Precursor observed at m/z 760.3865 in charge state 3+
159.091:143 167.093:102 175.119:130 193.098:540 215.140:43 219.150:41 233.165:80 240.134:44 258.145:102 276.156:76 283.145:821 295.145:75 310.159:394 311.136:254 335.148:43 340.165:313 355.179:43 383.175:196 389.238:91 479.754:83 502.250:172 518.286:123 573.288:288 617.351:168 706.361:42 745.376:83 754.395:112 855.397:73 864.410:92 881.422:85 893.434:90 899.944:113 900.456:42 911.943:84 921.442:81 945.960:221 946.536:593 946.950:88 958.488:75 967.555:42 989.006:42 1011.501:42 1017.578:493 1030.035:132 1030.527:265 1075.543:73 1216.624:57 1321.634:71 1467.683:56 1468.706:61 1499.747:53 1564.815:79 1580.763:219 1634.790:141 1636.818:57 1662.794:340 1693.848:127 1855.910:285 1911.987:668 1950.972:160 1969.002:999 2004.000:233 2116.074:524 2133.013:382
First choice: YFLSRPEIGEEFH(+57.02)VELEK - 0.70; or another sequence or form - 0.30
Measured neutral mass: 2278.138 Da
Annotated peaks: {"y2+": 276.156, "y3+": 389.238, "y4+": 518.286, "y5+": 617.351, "y7+": 958.488, "y7++": 479.754, "y15+": 1855.910, "y16+": 1969.002, "y17+": 2116.074, "b2+": 311.136, "b7+": 893.434, "b11+": 1321.634, "b12+": 1468.706, "b13+": 1662.794, "b14++": 881.422, "b15++": 945.960, "b16+": 2004.000, "b17+": 2133.013, "y2-H2O+": 258.145, "y16-H2O+": 1950.972, "a2+": 283.145, "a13+": 1634.790}

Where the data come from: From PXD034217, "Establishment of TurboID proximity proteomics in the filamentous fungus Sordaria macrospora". Taxonomy: Sordaria macrospora. Mycelium ground in liquid nitrogen, lysed, SDS-denatured; biotinylated proteins enriched on Strep-Tactin Sepharose, short SDS-PAGE, in-gel trypsin digest, C18 StageTips; nanoLC C18 50 cm, Q Exactive HF, HCD, label-free quantification (MaxQuant). Conditions of this sample: material: mycelium; medium: Sordaria Westergaard's medium with 50 nM biotin and 40 mg/L arginine; time: 4 days growth; treatment: biotin boost 10 µM, 30 min; extract: biotin affinity purification (Strep-Tactin). The sample was digested using trypsin. Instrument of acquisition: Q Exactive HF. The peak lists were processed by MaxQuant, which moves fragments of known charge to their 1+ m/z.